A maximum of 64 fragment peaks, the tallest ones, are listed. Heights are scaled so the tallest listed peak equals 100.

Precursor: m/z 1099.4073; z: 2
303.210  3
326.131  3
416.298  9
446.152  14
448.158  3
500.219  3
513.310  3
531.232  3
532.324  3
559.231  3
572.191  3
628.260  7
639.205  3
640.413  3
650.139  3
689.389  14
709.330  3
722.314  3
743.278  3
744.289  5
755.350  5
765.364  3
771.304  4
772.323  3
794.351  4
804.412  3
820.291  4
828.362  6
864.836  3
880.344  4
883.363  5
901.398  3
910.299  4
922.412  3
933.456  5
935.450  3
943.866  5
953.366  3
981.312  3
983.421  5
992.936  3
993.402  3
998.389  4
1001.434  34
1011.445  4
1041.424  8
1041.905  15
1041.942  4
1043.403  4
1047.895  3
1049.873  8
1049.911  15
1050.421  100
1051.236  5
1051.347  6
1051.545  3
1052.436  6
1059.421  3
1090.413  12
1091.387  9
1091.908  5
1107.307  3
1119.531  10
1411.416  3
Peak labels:
1050.421 → precursor-H3PO4^2
1041.905 → y18^2
446.152 → b4
689.389 → y6
1090.413 → precursor-H2O^2
1119.531 → y10
416.298 → y3
628.260 → b6-H3PO4
933.456 → y8
998.389 → y17^2
820.291 → y14^2
910.299 → b8-H3PO4
771.304 → y14-H3PO4^2
981.312 → b9-H3PO4
804.412 → y7
513.310 → y4-H2O
559.231 → b5
1411.416 → b13-H3PO4
743.278 → b7-H3PO4
303.210 → y2
First choice: DSNELS[Phospho]DS[Phospho]AGEEDSADLKR [very strong]
Calculated monoisotopic mass: 2196.8097 Da
Share of listed intensity explained: 50%
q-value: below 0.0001
Order not fixed by the main ion series: N3-E4, S6-A9, G10-E11, S14-D16, K18-R19

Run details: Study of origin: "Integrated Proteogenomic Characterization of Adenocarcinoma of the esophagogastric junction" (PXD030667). The analysed material came from Homo sapiens. Proteins were proteolysed with trypsin. Instrument used: autoflex.